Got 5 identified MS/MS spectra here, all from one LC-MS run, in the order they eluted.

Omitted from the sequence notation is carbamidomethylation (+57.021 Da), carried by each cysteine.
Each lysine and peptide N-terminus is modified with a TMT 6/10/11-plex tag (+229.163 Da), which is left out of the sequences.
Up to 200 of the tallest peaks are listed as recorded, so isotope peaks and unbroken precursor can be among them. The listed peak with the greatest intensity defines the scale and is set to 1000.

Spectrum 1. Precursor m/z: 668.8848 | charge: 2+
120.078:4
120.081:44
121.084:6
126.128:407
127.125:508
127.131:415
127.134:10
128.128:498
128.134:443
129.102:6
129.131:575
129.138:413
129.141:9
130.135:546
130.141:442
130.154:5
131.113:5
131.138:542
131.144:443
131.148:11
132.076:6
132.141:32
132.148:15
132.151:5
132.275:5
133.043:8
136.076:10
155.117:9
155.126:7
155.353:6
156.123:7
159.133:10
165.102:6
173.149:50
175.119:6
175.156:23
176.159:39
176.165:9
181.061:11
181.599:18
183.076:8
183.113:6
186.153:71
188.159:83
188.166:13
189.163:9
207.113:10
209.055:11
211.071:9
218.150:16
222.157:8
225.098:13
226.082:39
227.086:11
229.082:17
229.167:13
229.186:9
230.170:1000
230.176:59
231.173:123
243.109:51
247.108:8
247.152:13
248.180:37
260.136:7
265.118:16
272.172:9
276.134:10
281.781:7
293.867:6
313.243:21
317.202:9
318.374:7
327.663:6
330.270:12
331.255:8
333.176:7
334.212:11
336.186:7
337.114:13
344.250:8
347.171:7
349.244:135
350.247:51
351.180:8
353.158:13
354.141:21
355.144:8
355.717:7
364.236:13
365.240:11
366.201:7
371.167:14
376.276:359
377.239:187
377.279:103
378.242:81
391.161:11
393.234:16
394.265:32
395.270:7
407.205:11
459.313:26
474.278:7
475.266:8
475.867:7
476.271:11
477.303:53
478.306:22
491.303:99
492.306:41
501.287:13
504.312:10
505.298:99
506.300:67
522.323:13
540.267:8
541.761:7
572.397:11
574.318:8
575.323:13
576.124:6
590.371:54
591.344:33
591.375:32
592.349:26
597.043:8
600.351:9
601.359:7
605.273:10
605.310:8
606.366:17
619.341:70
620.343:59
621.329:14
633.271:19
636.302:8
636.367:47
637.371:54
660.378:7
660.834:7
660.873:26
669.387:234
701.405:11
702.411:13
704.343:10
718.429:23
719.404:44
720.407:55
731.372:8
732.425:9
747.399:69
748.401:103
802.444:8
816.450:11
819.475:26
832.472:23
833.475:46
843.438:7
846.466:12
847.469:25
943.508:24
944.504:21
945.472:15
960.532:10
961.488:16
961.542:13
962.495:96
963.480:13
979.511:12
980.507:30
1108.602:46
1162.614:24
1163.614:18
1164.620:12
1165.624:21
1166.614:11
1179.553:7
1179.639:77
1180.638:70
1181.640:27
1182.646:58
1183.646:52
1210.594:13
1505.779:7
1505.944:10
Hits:
1. FQNQVDK	0.99
Error: -0.1 ppm | Matched intensity: 75% | Bond coverage: 6 of 6 | Order not shown by the fragments: none
Assigned peaks:
- 120.081: immonium F
- 121.084: immonium F isotope
- 126.128: reporter
- 127.125: reporter
- 127.131: reporter
- 127.134: reporter
- 128.128: reporter
- 128.134: reporter
- 129.131: reporter
- 129.138: reporter
- 129.141: reporter
- 130.135: reporter
- 130.141: reporter
- 131.138: reporter
- 131.144: reporter
- 131.148: reporter
- 230.170: tag ion
- 231.173: tag ion isotope
- 349.244: a1
- 350.247: a1 isotope
- 371.167: internal QNQ
- 376.276: y1
- 377.239: b1
- 377.279: y1 isotope
- 378.242: b1 isotope
- 474.278: y2-NH3
- 477.303: a2
- 478.306: a2 isotope
- 491.303: y2
- 492.306: y2 isotope
- 505.298: b2
- 506.300: b2 isotope
- 590.371: y3
- 591.344: a3
- 591.375: y3 isotope
- 592.349: a3 isotope
- 619.341: b3
- 660.378: precursor-NH3++
- 701.405: y4-NH3
- 718.429: y4
- 719.404: a4
- 747.399: b4
- 832.472: y5
- 846.466: b5
- 943.508: y6-NH3
- 944.504: y6-NH3 isotope
- 960.532: y6
- 961.488: b6

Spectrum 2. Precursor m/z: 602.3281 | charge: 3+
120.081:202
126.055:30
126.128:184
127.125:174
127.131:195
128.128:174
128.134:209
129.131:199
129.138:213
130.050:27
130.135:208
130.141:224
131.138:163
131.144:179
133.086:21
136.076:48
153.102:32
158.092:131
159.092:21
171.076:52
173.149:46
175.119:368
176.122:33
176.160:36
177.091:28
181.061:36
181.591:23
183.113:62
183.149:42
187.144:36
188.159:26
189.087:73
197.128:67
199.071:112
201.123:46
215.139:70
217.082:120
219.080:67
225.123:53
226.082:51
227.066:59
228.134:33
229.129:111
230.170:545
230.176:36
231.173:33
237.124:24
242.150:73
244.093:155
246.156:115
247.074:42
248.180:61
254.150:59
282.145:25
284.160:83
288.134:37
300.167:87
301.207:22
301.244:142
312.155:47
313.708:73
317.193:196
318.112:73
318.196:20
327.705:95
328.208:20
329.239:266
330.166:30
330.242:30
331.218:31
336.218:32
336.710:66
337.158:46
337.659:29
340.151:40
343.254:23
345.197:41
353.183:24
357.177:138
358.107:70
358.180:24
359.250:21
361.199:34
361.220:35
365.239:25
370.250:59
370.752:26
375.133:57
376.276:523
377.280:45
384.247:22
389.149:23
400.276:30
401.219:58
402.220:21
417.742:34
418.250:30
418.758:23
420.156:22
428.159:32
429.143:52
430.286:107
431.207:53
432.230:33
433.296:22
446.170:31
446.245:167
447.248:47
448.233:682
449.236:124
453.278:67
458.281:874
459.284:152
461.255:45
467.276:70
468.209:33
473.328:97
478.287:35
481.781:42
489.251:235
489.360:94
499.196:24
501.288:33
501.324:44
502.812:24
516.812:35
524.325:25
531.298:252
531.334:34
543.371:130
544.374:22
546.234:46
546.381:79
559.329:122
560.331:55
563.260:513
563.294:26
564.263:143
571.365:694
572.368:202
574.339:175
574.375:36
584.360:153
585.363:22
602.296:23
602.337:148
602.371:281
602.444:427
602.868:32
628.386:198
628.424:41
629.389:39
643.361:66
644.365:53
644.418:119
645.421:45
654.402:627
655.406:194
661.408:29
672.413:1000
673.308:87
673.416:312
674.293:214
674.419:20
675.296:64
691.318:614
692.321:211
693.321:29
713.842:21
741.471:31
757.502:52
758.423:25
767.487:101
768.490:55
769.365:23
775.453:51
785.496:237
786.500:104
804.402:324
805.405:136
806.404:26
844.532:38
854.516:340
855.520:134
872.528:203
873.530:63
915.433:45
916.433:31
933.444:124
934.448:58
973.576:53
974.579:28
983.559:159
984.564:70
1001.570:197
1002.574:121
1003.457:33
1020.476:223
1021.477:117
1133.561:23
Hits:
1. VELTLSELQDMAAR	0.99
Error: +1.2 ppm | Matched intensity: 71% | Bond coverage: 13 of 13 | Order not shown by the fragments: none
Assigned peaks:
- 126.128: reporter
- 127.125: reporter
- 127.131: reporter
- 128.128: reporter
- 128.134: reporter
- 129.131: reporter
- 129.138: reporter
- 130.135: reporter
- 130.141: reporter
- 131.138: reporter
- 131.144: reporter
- 158.092: y1-NH3
- 175.119: y1
- 176.122: y1 isotope
- 183.113: internal LS-H2O
- 187.144: internal LT-CO
- 189.087: internal SE-CO
- 197.128: internal LT-H2O
- 199.071: internal SE-H2O
- 201.123: internal LS
- 215.139: internal LT
- 217.082: internal SE
- 219.080: internal DM-CO
- 229.129: y2-NH3
- 230.170: tag ion
- 231.173: tag ion isotope
- 242.150: internal LQ
- 244.093: internal QD
- 246.156: y2
- 247.074: internal DM
- 300.167: y3-NH3
- 301.244: a1
- 312.155: internal LSE-H2O
- 317.193: y3
- 318.112: internal DMA
- 318.196: y3 isotope
- 329.239: b1
- 330.166: internal LSE
- 330.242: b1 isotope
- 337.158: y6-H2O++
- 337.659: y6-H2O++ isotope
- 357.177: internal LQD
- 358.180: internal LQD isotope
- 375.133: internal QDM
- 389.149: internal DMAA
- 430.286: a2
- 431.207: y4-NH3
- 446.170: internal QDMA
- 448.233: y4
- 449.236: y4 isotope
- 458.281: b2
- 459.284: b2 isotope
- 543.371: a3
- 544.374: a3 isotope
- 546.234: y5-NH3
- 563.260: y5
- 564.263: y5 isotope
- 571.365: b3
- 572.368: b3 isotope
- 644.418: a4
- 645.421: a4 isotope
- 654.402: b4-H2O
- 655.406: b4-H2O isotope
- 672.413: b4
- 673.308: y6-H2O
- 673.416: b4 isotope
- 674.293: y6-NH3
- 674.419: b4 2nd isotope
- 675.296: y6-NH3 isotope
- 691.318: y6
- 692.321: y6 isotope
- 693.321: y6 2nd isotope
- 757.502: a5
- 767.487: b5-H2O
- 768.490: b5-H2O isotope
- 785.496: b5
- 786.500: b5 isotope
- 804.402: y7
- 805.405: y7 isotope
- 806.404: y7 2nd isotope
- 844.532: a6
- 854.516: b6-H2O
- 855.520: b6-H2O isotope
- 872.528: b6
- 873.530: b6 isotope
- 915.433: y8-H2O
- 916.433: y8-H2O isotope
- 933.444: y8
- 934.448: y8 isotope
- 973.576: a7
- 974.579: a7 isotope
- 983.559: b7-H2O
- 984.564: b7-H2O isotope
- 1001.570: b7
- 1002.574: b7 isotope
- 1003.457: y9-NH3
- 1020.476: y9
- 1021.477: y9 isotope
- 1133.561: y10

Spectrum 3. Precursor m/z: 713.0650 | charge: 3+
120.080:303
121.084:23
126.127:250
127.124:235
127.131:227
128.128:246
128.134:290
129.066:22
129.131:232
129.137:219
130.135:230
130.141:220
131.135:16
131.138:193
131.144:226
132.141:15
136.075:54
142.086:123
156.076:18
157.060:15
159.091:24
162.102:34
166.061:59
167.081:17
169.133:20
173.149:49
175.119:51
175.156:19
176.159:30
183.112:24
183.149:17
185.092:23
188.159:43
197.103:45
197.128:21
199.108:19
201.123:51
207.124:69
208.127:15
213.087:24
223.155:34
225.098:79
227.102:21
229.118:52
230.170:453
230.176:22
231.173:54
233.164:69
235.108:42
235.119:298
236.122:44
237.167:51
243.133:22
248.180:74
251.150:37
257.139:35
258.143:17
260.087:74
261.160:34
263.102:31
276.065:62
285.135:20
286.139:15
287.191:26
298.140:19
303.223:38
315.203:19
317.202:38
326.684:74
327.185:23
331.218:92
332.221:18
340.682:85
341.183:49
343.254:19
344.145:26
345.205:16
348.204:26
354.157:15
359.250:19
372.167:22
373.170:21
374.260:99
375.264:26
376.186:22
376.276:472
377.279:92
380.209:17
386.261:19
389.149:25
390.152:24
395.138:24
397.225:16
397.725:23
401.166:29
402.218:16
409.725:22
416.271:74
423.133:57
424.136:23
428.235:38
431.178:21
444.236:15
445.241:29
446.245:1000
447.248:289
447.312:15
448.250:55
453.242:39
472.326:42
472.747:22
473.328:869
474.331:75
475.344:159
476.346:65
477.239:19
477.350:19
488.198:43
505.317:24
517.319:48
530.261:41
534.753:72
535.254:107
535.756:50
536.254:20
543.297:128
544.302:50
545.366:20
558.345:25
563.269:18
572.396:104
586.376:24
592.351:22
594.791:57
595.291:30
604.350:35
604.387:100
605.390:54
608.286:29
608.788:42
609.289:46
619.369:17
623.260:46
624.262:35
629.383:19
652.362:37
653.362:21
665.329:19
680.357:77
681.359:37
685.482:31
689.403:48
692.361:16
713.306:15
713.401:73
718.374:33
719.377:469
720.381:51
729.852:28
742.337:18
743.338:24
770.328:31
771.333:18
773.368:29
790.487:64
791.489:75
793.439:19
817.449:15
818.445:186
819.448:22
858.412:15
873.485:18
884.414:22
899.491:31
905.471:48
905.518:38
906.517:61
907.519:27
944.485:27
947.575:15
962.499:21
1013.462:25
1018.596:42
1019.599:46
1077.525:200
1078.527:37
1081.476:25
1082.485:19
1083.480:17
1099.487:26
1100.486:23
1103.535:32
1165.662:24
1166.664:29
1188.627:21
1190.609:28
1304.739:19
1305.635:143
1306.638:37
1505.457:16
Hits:
1. SVTSDVSGDLDFLVPK	0.99
Error: +0.5 ppm | Matched intensity: 49% | Bond coverage: 15 of 15 | Order not shown by the fragments: none
Assigned peaks:
- 120.080: immonium F
- 121.084: immonium F isotope
- 126.127: reporter
- 127.124: reporter
- 127.131: reporter
- 128.128: reporter
- 128.134: reporter
- 129.131: reporter
- 129.137: reporter
- 130.135: reporter
- 130.141: reporter
- 131.135: reporter
- 131.138: reporter
- 131.144: reporter
- 132.141: reporter isotope
- 230.170: tag ion
- 231.173: tag ion isotope
- 237.167: y2++
- 260.087: internal SGD
- 286.139: internal GDL
- 317.202: b1
- 344.145: internal DLD
- 359.250: y1-NH3
- 373.170: internal SGDL
- 376.186: internal LDF
- 376.276: y1
- 377.279: y1 isotope
- 401.166: internal GDLD
- 416.271: b2
- 473.328: y2
- 474.331: y2 isotope
- 517.319: b3
- 572.396: y3
- 604.350: b4
- 685.482: y4
- 719.377: b5
- 720.381: b5 isotope
- 818.445: b6
- 819.448: b6 isotope
- 905.471: b7
- 944.485: b8-H2O
- 947.575: y6
- 962.499: b8
- 1077.525: b9
- 1078.527: b9 isotope
- 1190.609: b10
- 1305.635: b11
- 1306.638: b11 isotope

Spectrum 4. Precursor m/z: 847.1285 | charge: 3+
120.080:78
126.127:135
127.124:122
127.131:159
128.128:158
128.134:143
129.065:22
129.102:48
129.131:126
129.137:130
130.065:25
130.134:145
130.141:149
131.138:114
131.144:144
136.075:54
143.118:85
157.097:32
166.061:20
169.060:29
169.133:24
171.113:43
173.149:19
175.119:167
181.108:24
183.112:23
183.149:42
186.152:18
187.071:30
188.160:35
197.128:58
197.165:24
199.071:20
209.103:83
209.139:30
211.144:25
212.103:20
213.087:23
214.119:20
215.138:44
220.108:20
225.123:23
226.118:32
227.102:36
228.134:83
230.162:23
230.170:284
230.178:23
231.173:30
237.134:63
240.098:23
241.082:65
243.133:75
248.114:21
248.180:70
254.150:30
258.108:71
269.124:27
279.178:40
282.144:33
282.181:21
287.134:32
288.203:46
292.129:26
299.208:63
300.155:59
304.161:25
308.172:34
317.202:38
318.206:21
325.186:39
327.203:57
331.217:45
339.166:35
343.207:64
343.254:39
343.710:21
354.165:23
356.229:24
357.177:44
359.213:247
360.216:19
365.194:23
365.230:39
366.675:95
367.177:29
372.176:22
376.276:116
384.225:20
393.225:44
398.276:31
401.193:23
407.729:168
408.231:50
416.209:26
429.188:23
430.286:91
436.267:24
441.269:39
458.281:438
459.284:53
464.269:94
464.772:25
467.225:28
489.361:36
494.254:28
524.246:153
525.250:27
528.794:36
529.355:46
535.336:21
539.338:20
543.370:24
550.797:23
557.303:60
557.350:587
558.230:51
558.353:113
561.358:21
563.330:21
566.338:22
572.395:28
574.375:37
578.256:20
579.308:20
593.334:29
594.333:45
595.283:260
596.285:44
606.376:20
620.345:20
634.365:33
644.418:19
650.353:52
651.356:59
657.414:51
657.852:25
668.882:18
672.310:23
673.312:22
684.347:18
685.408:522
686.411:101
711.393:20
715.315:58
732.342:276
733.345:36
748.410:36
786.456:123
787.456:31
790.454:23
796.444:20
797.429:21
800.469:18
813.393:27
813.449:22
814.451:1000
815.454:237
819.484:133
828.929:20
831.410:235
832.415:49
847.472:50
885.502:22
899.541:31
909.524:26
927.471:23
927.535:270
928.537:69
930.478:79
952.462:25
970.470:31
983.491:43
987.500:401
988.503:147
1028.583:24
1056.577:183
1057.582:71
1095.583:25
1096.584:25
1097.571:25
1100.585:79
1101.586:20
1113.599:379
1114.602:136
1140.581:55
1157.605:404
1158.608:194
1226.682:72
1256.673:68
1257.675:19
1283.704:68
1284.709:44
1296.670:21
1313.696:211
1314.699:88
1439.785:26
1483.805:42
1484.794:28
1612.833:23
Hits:
1. EVVQELEGLGVGIGVVHAGYER	0.99
Error: -0.3 ppm | Matched intensity: 79% | Bond coverage: 21 of 21 | Order not shown by the fragments: none
Assigned peaks:
- 126.127: reporter
- 127.124: reporter
- 127.131: reporter
- 128.128: reporter
- 128.134: reporter
- 129.065: internal AG
- 129.102: internal GV-CO
- 129.131: reporter
- 129.137: reporter
- 130.134: reporter
- 130.141: reporter
- 131.138: reporter
- 131.144: reporter
- 136.075: immonium Y
- 143.118: internal GL-CO
- 157.097: internal GV
- 169.060: internal EG-H2O
- 171.113: internal GL
- 175.119: y1
- 181.108: internal HA-CO
- 187.071: internal EG
- 209.103: internal HA
- 209.139: internal VH-CO
- 214.119: internal GVG
- 215.138: internal EL-CO
- 225.123: internal EL-H2O
- 228.134: internal VQ
- 230.170: tag ion
- 231.173: tag ion isotope
- 237.134: internal VH
- 240.098: internal QE-H2O
- 243.133: internal EL
- 258.108: internal QE
- 282.144: internal LEG-H2O
- 287.134: y2-NH3
- 292.129: internal AGY
- 300.155: internal LEG
- 304.161: y2
- 308.172: internal VHA
- 327.203: internal VVQ
- 331.217: a1
- 339.166: internal VQE-H2O
- 354.165: internal ELE-H2O
- 357.177: internal VQE
- 359.213: b1
- 360.216: b1 isotope
- 365.194: internal VHAG
- 366.675: y6++
- 367.177: y6++ isotope
- 372.176: internal ELE
- 393.225: internal GVVH
- 416.209: y7++
- 429.188: internal HAGY
- 430.286: a2
- 458.281: b2
- 459.284: b2 isotope
- 467.225: y3
- 494.254: y9++
- 524.246: y4
- 525.250: y4 isotope
- 529.355: a3
- 539.338: b3-H2O
- 550.797: y10++
- 557.350: b3
- 558.353: b3 isotope
- 578.256: y5-NH3
- 579.308: y11++
- 595.283: y5
- 596.285: y5 isotope
- 657.414: a4
- 685.408: b4
- 686.411: b4 isotope
- 715.315: y6-NH3
- 732.342: y6
- 733.345: y6 isotope
- 786.456: a5
- 787.456: a5 isotope
- 796.444: b5-H2O
- 797.429: b5-NH3
- 813.393: y7-H2O
- 814.451: b5
- 815.454: b5 isotope
- 831.410: y7
- 832.415: y7 isotope
- 899.541: a6
- 909.524: b6-H2O
- 927.535: b6
- 928.537: b6 isotope
- 930.478: y8
- 970.470: y9-NH3
- 987.500: y9
- 988.503: y9 isotope
- 1028.583: a7
- 1056.577: b7
- 1057.582: b7 isotope
- 1095.583: b8-H2O
- 1096.584: b8-H2O isotope
- 1100.585: y10
- 1101.586: y10 isotope
- 1113.599: b8
- 1114.602: b8 isotope
- 1140.581: y11-NH3
- 1157.605: y11
- 1158.608: y11 isotope
- 1226.682: b9
- 1256.673: y12
- 1257.675: y12 isotope
- 1283.704: b10
- 1284.709: b10 isotope
- 1296.670: y13-NH3
- 1313.696: y13
- 1314.699: y13 isotope
- 1439.785: b12
- 1483.805: y15
- 1612.833: y16

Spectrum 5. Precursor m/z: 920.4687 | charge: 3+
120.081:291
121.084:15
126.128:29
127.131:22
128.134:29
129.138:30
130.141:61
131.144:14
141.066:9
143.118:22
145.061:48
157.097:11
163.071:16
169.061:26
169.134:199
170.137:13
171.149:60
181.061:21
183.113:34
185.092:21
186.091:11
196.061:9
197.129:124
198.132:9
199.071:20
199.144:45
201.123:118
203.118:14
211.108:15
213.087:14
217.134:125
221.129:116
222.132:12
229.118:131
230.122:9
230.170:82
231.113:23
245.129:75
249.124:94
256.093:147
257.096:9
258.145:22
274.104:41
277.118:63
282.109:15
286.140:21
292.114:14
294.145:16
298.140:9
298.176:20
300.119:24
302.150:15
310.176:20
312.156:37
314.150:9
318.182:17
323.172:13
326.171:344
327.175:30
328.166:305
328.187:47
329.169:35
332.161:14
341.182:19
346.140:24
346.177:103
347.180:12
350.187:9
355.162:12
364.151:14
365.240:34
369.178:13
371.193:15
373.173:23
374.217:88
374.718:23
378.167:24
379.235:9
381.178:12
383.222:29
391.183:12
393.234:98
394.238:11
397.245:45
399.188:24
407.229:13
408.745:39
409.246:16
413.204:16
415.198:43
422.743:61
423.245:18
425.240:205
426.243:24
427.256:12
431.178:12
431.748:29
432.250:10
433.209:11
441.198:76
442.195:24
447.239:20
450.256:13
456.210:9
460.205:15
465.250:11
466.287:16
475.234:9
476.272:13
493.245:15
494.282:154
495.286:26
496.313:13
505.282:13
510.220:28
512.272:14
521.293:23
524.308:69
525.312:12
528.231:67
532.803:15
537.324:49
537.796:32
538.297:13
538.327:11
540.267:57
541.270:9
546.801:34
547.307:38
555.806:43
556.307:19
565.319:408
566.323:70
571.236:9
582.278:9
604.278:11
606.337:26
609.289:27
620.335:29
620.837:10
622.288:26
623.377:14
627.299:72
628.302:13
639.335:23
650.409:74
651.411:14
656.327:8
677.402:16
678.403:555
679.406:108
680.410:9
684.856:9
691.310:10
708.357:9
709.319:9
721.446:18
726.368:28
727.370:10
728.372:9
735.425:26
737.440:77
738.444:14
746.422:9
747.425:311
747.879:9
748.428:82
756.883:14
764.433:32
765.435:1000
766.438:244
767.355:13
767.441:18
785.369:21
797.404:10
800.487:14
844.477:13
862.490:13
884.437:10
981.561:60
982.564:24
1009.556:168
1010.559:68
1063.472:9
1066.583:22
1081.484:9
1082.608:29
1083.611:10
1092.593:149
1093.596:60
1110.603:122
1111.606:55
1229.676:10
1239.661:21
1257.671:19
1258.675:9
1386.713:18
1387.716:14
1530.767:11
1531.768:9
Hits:
1. YTALSPFTFESGISDPVEVVVEGS	0.90
Error: +1.8 ppm | Matched intensity: 81% | Bond coverage: 14 of 23 | Order not shown by the fragments: S11-G12, I13-V20, G23-S24
Assigned peaks:
- 120.081: immonium F
- 121.084: immonium F isotope
- 126.128: reporter
- 127.131: reporter
- 128.134: reporter
- 129.138: reporter
- 130.141: reporter
- 131.144: reporter
- 145.061: y2-H2O
- 157.097: internal SP-CO
- 163.071: y2
- 169.134: internal PV-CO
- 170.137: internal PV-CO isotope
- 171.149: internal VV-CO
- 183.113: internal LS-H2O
- 185.092: internal SP
- 197.129: internal PV
- 198.132: internal PV isotope
- 199.144: internal VV
- 201.123: internal LS
- 211.108: internal VE-H2O
- 213.087: internal DP
- 217.134: internal PF-CO
- 221.129: internal FT-CO
- 222.132: internal FT-CO isotope
- 229.118: internal VE
- 230.122: internal VE isotope
- 230.170: tag ion
- 231.113: internal FT-H2O
- 245.129: internal PF
- 249.124: internal FT
- 258.145: internal SGI
- 274.104: y3-H2O
- 277.118: internal FE
- 282.109: internal SDP-H2O
- 286.140: internal VEG
- 292.114: y3
- 298.176: internal LSP
- 300.119: internal SDP
- 310.176: internal VEV-H2O
- 312.156: internal DPV
- 314.150: internal SPF-H2O
- 326.171: internal PVE
- 327.175: internal PVE isotope
- 328.166: internal PFT-H2O
- 328.187: internal VEV
- 329.169: internal PFT-H2O isotope
- 332.161: internal SPF
- 346.140: internal FES-H2O
- 346.177: internal PFT
- 347.180: internal PFT isotope
- 364.151: internal FES
- 365.240: a1
- 373.173: y4-H2O
- 378.167: internal TFE
- 391.183: y4
- 393.234: b1
- 394.238: b1 isotope
- 399.188: internal SDPV
- 413.204: internal ISDP
- 425.240: internal PVEV
- 426.243: internal PVEV isotope
- 427.256: internal VEVV
- 433.209: internal SPFT
- 441.198: internal DPVE
- 466.287: a2
- 476.272: b2-H2O
- 493.245: internal PFTF
- 494.282: b2
- 495.286: b2 isotope
- 524.308: internal PVEVV
- 525.312: internal PVEVV isotope
- 537.324: a3
- 538.327: a3 isotope
- 547.307: b3-H2O
- 565.319: b3
- 566.323: b3 isotope
- 622.288: internal PFTFE
- 623.377: internal PVEVVV
- 650.409: a4
- 651.411: a4 isotope
- 678.403: b4
- 679.406: b4 isotope
- 680.410: b4 2nd isotope
- 709.319: internal PFTFES
- 737.440: a5
- 738.444: a5 isotope
- 747.425: b5-H2O
- 748.428: b5-H2O isotope
- 765.435: b5
- 766.438: b5 isotope
- 767.441: b5 2nd isotope
- 844.477: b6-H2O
- 862.490: b6
- 981.561: a7
- 982.564: a7 isotope
- 1009.556: b7
- 1010.559: b7 isotope
- 1082.608: a8
- 1083.611: a8 isotope
- 1092.593: b8-H2O
- 1093.596: b8-H2O isotope
- 1110.603: b8
- 1111.606: b8 isotope
- 1229.676: a9
- 1239.661: b9-H2O
- 1257.671: b9
- 1258.675: b9 isotope
- 1386.713: b10
- 1387.716: b10 isotope
- 1530.767: b12
- 1531.768: b12 isotope

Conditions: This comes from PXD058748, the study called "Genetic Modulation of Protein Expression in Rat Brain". Derived from Rattus norvegicus. The sample: material: whole brain. Digestion: trypsin. Spectra from Orbitrap Fusion, fragmentation method HCD.